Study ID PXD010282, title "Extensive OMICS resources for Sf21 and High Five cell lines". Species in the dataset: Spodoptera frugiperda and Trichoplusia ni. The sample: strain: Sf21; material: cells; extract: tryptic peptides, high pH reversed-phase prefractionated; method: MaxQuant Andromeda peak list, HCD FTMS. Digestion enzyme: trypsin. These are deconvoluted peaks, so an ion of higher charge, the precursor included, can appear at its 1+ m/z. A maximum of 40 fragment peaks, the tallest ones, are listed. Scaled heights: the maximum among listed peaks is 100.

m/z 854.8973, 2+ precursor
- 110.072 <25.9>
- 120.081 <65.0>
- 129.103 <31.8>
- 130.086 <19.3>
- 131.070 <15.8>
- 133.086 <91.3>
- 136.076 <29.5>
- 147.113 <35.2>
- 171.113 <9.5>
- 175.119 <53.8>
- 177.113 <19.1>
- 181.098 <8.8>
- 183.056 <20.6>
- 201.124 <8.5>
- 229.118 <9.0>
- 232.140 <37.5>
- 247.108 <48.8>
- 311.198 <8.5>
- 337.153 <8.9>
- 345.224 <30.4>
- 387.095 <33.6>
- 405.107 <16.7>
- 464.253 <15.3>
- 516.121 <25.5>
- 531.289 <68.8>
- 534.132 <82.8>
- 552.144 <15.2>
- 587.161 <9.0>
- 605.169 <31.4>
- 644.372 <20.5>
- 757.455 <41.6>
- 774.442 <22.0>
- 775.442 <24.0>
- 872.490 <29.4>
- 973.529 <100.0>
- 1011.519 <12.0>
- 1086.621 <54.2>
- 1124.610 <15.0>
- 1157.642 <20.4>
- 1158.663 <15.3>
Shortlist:
  (fo)-TC(cam)DM(ox)ALTDLLGELGR | 75%
  T(fo)C(cam)DM(ox)ALTDLLGELGR | 10%
The site of the modification is ambiguous.
Measured neutral mass: 1707.780 Da
Peak labels under the best match:
- 110.072 <25.9> = unassigned
- 120.081 <65.0> = unassigned
- 129.103 <31.8> = unassigned
- 130.086 <19.3> = unassigned
- 131.070 <15.8> = unassigned
- 133.086 <91.3> = unassigned
- 136.076 <29.5> = unassigned
- 147.113 <35.2> = unassigned
- 171.113 <9.5> = int. LG
- 175.119 <53.8> = y1
- 177.113 <19.1> = unassigned
- 181.098 <8.8> = unassigned
- 183.056 <20.6> = unassigned
- 201.124 <8.5> = int. DL-CO
- 229.118 <9.0> = int. DL
- 232.140 <37.5> = y2
- 247.108 <48.8> = unassigned
- 311.198 <8.5> = unassigned
- 337.153 <8.9> = unassigned
- 345.224 <30.4> = y3
- 387.095 <33.6> = b3-H2O
- 405.107 <16.7> = b3
- 464.253 <15.3> = unassigned
- 516.121 <25.5> = unassigned
- 531.289 <68.8> = y5
- 534.132 <82.8> = b4-H2O
- 552.144 <15.2> = b4
- 587.161 <9.0> = unassigned
- 605.169 <31.4> = b5-H2O
- 644.372 <20.5> = y6
- 757.455 <41.6> = y7
- 774.442 <22.0> = unassigned
- 775.442 <24.0> = unassigned
- 872.490 <29.4> = y8
- 973.529 <100.0> = y9
- 1011.519 <12.0> = unassigned
- 1086.621 <54.2> = y10
- 1124.610 <15.0> = unassigned
- 1157.642 <20.4> = y11
- 1158.663 <15.3> = unassigned